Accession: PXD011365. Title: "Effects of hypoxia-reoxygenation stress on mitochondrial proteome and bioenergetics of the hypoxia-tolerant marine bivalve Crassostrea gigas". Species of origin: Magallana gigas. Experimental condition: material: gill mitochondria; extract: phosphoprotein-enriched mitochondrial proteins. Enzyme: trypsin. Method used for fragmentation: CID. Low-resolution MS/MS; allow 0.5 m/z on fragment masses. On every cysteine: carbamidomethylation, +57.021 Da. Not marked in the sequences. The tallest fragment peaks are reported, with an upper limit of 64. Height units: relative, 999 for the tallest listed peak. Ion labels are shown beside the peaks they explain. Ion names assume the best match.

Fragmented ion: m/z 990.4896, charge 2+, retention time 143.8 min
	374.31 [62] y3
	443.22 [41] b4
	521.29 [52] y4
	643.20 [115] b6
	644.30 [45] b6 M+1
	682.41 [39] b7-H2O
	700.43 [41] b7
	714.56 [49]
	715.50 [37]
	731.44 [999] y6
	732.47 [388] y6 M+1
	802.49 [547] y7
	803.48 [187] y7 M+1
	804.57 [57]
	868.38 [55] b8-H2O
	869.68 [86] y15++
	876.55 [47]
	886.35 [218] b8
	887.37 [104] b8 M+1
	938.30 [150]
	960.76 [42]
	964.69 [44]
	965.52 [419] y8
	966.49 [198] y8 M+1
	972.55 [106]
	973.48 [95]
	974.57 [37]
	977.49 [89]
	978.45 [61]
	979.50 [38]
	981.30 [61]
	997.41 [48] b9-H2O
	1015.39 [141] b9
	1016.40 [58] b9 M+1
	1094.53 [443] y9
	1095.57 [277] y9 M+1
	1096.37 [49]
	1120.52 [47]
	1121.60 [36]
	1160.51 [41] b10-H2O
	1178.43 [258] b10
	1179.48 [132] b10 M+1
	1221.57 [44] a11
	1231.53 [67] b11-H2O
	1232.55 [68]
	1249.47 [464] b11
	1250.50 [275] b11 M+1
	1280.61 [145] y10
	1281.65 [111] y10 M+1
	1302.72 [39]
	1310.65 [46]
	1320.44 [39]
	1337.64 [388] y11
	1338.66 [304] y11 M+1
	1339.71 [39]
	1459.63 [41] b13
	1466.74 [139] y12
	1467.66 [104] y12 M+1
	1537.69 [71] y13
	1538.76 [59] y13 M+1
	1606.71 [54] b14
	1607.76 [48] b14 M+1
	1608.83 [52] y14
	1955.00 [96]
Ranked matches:
* IEEAAEGWEYAPLFNLK - 0.99
Modified residues: none; Calculated monoisotopic mass: 1978.9676 Da; Error: -1.5 ppm; Measured neutral mass: 1978.965 Da